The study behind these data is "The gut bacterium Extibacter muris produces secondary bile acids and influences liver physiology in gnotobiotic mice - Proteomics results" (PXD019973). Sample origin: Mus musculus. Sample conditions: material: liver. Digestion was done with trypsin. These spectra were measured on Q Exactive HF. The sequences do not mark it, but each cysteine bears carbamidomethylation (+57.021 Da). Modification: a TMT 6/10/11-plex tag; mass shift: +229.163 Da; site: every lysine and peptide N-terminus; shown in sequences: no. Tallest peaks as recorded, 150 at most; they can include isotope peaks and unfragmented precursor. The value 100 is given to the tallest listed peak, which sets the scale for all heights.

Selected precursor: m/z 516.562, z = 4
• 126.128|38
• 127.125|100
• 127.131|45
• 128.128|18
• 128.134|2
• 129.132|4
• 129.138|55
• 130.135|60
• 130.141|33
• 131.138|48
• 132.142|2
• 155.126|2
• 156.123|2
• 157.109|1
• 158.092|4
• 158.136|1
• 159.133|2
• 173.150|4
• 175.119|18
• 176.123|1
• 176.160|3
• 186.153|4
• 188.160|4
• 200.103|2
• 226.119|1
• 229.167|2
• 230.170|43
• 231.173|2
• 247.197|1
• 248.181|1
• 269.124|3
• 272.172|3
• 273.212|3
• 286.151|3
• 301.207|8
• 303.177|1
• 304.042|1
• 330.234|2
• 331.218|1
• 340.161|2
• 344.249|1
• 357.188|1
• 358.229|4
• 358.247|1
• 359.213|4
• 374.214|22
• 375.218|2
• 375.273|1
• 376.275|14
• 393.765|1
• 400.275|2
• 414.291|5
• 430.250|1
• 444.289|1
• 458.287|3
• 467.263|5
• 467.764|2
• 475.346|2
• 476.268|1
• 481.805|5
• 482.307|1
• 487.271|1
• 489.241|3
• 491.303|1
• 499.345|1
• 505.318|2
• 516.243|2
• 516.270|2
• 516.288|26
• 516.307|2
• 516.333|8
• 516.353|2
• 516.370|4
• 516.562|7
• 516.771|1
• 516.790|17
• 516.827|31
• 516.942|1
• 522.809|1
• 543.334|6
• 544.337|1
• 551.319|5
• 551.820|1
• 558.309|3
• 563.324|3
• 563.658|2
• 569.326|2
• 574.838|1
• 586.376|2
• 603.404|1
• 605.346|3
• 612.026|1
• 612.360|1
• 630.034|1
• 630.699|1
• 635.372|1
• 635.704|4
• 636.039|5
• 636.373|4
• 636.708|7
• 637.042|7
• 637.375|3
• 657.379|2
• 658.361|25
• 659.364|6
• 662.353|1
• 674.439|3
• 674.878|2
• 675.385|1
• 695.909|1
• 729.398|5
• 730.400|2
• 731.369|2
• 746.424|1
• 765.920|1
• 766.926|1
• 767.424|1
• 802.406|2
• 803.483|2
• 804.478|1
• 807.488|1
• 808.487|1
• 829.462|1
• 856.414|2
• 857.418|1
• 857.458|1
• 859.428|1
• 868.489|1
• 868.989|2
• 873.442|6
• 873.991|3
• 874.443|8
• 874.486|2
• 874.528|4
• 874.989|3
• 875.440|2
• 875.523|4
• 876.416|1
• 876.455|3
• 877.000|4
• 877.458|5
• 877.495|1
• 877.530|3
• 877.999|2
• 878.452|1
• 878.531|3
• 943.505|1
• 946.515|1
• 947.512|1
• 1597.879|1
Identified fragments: 376.28 [y1]; 491.30 [y2]; 605.35 [y3]; 303.18 [y3 2+]; 481.81 [y4 2+]; 574.84 [y6 2+]; 674.88 [y8 2+]; 358.23 [b1]; 358.25 [b2 2+]; 393.77 [b3 2+]; 458.29 [b4 2+]; 551.32 [b6 2+]; 563.32 [b9 3+]; 330.23 [a1]; 516.56 [p 4+]; 230.17 [cleaved tag]; 126.13 [reporter]; 127.13 [reporter]; 127.13 [reporter]; 128.13 [reporter]; 128.13 [reporter]; 129.13 [reporter]; 129.14 [reporter]; 130.14 [reporter]; 130.14 [reporter]; 131.14 [reporter]; 132.14 [reporter isotope]; 231.17 [cleaved tag isotope]; 482.31 [y4 2+ isotope]; 551.82 [b6 2+ isotope]; 563.66 [b9 3+ isotope]; 675.39 [y8 2+ isotope]
Sequence: QKAEADKNDK (confidence 0.90)
Elemental formula: C78[13C]16H159N19[15N]4O27
Calculated mass: 2062.2194 Da
Share of listed intensity explained: 55%
Stretches of unproven order: A5-D6
Looks chimeric with: ALEDAQR, charge 2, m/z 516.29; its peaks: 175.12 [y1]; 374.21 [y3]; 414.29 [b2]; 489.24 [y4]; 543.33 [b3]; 658.36 [b4]; 729.40 [b5]; 731.37 [y6]; 857.46 [b6]